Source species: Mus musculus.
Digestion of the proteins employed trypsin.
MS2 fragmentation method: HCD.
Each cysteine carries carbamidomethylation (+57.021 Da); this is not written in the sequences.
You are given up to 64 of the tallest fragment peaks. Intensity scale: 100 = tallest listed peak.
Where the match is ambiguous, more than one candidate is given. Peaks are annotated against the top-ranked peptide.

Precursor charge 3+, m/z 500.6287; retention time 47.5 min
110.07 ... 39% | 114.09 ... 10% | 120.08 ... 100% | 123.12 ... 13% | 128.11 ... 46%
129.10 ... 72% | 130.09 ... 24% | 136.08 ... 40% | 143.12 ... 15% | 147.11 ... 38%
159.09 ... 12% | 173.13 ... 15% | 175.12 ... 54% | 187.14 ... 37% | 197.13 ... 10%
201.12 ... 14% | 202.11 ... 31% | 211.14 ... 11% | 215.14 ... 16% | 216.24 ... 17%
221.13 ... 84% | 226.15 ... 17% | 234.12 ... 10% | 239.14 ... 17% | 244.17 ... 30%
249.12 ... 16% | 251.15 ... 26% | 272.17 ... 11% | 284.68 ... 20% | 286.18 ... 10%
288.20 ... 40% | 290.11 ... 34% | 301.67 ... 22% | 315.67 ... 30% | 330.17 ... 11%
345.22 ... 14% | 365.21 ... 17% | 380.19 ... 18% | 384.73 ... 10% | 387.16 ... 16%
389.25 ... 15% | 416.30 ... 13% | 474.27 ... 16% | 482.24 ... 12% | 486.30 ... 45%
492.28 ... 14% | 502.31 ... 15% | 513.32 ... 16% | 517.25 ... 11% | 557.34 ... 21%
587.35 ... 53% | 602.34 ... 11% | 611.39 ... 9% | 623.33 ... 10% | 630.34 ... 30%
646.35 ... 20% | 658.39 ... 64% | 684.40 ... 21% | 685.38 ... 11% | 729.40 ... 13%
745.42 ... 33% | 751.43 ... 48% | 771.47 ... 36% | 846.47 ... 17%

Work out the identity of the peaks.
y1 +R: 175.12
y2 +L: 288.20
y3 +T: 389.25
y4 +P: 486.30
y5 +A: 557.34
y6 +T: 658.39
y7 +L: 771.47
b2 +LH: 251.15
b3 +E: 380.19
b5 +LH: 630.34
b5(2+): 315.67
b6 +V: 729.40
b6(2+): 365.21
y12-NH3(2+): 685.38
a5: 602.34
internal-LTA: 286.18
internal-HELH: 517.25
imm H: 110.07

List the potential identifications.
LHELHVLTAPTLR
Match confidence: almost certain, 99%

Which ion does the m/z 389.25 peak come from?
That's y3 at m/z 389.25, in other words the last 3 residues (TLR), charge 1+.

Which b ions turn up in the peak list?
b2, b3, b5 and b6.

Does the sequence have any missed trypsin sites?
Count: 0.

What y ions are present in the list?
y1, y2, y3, y4, y5, y6 and y7.